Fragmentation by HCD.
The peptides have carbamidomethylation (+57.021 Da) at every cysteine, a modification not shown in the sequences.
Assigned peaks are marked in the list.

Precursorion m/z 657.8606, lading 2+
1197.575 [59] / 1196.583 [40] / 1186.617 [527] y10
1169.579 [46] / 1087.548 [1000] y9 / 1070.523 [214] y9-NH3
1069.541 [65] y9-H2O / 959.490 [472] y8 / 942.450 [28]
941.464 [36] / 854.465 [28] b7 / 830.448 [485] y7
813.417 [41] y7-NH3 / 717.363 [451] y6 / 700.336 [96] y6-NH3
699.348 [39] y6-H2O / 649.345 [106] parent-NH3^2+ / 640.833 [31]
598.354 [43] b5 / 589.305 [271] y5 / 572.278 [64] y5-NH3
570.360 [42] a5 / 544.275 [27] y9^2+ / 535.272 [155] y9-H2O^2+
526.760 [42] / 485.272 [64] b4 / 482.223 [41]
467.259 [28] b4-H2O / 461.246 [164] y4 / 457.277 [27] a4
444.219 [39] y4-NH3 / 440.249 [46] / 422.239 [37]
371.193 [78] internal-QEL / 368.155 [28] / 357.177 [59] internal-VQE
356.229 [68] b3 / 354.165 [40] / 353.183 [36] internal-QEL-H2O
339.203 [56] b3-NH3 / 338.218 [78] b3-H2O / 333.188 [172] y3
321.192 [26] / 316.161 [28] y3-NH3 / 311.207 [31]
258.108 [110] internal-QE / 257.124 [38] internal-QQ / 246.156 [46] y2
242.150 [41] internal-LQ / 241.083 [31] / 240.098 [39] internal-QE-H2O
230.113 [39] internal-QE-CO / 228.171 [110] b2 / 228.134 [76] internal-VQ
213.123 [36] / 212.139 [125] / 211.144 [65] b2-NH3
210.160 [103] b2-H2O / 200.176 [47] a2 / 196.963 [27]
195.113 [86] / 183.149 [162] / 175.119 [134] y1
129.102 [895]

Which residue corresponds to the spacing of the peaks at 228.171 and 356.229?
The residue mass of glutamine (Q) is 128.059, which matches the gap of 128.058.

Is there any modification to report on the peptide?
No, there is none to report.

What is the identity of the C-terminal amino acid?
R, arginine.

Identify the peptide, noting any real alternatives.
KVQELQQQSAR [99%]

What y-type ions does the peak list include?
y1, y2, y3, y4, y5, y6, y7, y8, y9 and y10.